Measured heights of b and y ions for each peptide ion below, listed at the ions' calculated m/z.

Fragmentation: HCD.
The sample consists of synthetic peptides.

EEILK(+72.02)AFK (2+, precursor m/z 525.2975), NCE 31
147.113	999	y1
259.092	444	b2
283.171	110	y4^2
294.181	451	y2
339.713	255	y5^2
365.218	784	y3
378.711	18	b6^2
485.261	122	b4
565.334	659	y4
678.419	869	y5
791.503	638	y6
920.545	85	y7

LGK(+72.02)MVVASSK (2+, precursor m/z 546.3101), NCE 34
147.113	623	y1
171.113	159	b2
234.145	180	y2
321.177	325	y3
371.229	785	b3
392.214	405	y4
461.257	218	y8^2
491.282	445	y5
502.269	56	b4
590.351	609	y6
601.338	76	b5
721.391	999	y7
921.507	190	y8
978.529	678	y9

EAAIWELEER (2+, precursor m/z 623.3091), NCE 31
175.119	606	y1
201.087	372	b2
272.124	481	b3
304.162	64	y2
385.208	66	b4
433.204	177	y3
546.288	178	y4
675.331	434	y5
861.410	999	y6
942.457	12	b8
974.494	215	y7
1045.531	130	y8

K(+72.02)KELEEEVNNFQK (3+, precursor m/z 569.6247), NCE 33
147.113	303	y1
275.171	236	y2
329.218	177	b2
350.697	52	b5^2
375.201	38	y6^2
415.219	42	b6^2
422.240	221	y3
458.261	313	b3
479.740	30	b7^2
536.283	279	y4
571.345	575	b4
650.326	999	y5
700.388	517	b5
749.394	555	y6
829.430	495	b6
878.437	209	y7
958.473	549	b7
1007.479	133	y8
1057.541	79	b8
1285.627	37	b10

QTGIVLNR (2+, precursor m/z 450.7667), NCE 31
175.119	161	y1
230.114	106	b2
251.161	28	y4^2
287.135	30	b3
289.162	188	y2
307.703	14	y5^2
386.737	1	y7^2
400.219	10	b4
402.246	576	y3
501.314	999	y4
612.372	38	b6
614.398	94	y5
671.420	670	y6
726.414	4	b7
772.468	136	y7

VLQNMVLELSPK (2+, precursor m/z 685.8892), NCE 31
147.113	119	y1
213.160	160	b2
244.166	208	y2
331.198	139	y3
341.218	62	b3
393.242	6	y7^2
444.282	100	y4
515.784	5	y9^2
573.324	139	y5
586.302	50	b5
636.355	23	y11^2
686.408	999	y6
785.477	155	y7
916.517	58	y8
927.497	14	b8
1030.560	255	y9
1127.613	1	b10
1158.619	108	y10
1271.703	24	y11

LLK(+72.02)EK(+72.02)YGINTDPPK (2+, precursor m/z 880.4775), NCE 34
147.113	45	y1
227.175	42	b2
244.166	200	y2
341.218	999	y3
427.292	145	b3
456.245	25	y4
556.334	41	b4
557.293	19	y5
671.336	79	y6
756.450	17	b5
767.393	11	y12^2
784.420	19	y7
841.441	185	y8
976.535	10	b7
1004.505	167	y9
1204.621	115	y10
1333.663	115	y11
1533.780	27	y12

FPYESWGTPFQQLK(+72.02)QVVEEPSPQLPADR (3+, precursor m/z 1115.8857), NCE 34
175.119	271	y1
245.128	109	b2
398.719	148	y7^2
458.236	572	y4
571.320	77	y5
796.431	170	y7
883.463	57	y8
968.415	193	b8
980.516	999	y9
1109.559	206	y10
1238.601	371	y11
1337.670	359	y12
1436.738	103	y13
1599.791	67	y27^2

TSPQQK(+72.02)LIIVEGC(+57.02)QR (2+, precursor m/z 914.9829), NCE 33
175.119	999	y1
189.087	155	b2
303.178	519	y2
414.198	356	b4
520.230	293	y4
542.257	366	b5
742.373	712	b6
855.457	551	b7
968.541	308	b8

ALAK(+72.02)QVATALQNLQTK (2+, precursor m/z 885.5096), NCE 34
147.113	999	y1
185.128	922	b2
248.160	396	y2
256.166	444	b3
376.219	349	y3
428.250	375	b8^2
456.282	385	b4
489.303	247	y4
603.346	597	y5
731.405	391	y6
844.489	396	y7
915.526	636	y8
1016.573	395	y9
1087.611	817	y10
1186.679	430	y11

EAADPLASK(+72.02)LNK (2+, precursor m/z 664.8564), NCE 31
147.113	466	y1
201.087	448	b2
261.156	234	y2
272.124	117	b3
366.716	6	y6^2
374.240	128	y3
387.151	771	b4
423.258	26	y7^2
471.785	601	y8^2
484.204	29	b5
529.298	27	y9^2
534.782	6	b10^2
574.356	110	y4
597.288	45	b6
661.388	365	y5
732.425	580	y6
755.357	9	b8
845.509	195	y7
942.562	999	y8
955.473	6	b9
1057.589	145	y9
1068.557	17	b10
1128.626	142	y10